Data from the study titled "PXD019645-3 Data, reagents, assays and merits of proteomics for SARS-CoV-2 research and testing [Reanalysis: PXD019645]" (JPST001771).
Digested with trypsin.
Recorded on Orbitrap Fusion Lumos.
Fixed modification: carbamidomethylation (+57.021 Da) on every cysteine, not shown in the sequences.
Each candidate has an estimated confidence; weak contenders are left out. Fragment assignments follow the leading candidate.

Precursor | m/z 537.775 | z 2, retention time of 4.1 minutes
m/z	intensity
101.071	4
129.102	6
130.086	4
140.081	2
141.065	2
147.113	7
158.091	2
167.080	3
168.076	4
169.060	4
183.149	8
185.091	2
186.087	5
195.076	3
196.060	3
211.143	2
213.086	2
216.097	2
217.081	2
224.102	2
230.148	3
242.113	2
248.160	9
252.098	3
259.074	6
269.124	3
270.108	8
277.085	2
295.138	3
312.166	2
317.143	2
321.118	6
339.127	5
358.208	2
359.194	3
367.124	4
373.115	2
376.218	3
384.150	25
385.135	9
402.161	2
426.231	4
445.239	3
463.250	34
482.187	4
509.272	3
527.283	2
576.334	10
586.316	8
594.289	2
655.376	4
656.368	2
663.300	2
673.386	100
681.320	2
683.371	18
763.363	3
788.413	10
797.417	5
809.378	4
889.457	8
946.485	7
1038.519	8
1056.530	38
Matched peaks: y(1) +K = 147.113, y(2) +T = 248.160, y(3) +Q = 376.218, y(4) +S = 463.250, y(5) +I = 576.334, y(6) +P = 673.386, y(7) +D = 788.413, y(8) +T = 889.457, y(8)++ = 445.239, y(9) +G = 946.485, b(2) +QG = 186.087, b(4) +TD = 402.161, y(1)-H2O = 129.102, y(1)-NH3 = 130.086, y(2)-H2O = 230.148, y(3)-H2O = 358.208, y(3)-NH3 = 359.194, y(6)-H2O = 655.376, b(2)-H2O = 168.076, b(2)-NH3 = 169.060, b(3)-H2O = 269.124, b(3)-NH3 = 270.108, b(4)-H2O = 384.150, b(4)-NH3 = 385.135, b(5)-NH3 = 482.187, b(6)-H2O = 594.289, b(7)-H2O = 681.320, b(8)-H2O = 809.378, a(1) = 101.071, a(2) = 158.091, int PI-CO = 183.149, int DP-CO = 185.091, int PI = 211.143, int DP = 213.086, int SQ = 216.097, int TD = 217.081, int SQT = 317.143, int PISQ = 426.231, int PISQT = 527.283
Proposed peptide: QGTDPISQTK, high, 99%
Formula: C44H75N13O18 | Cleavages seen: 9 of 9 | Observed mass: 1073.535 Da | Residues whose order the peaks leave open: none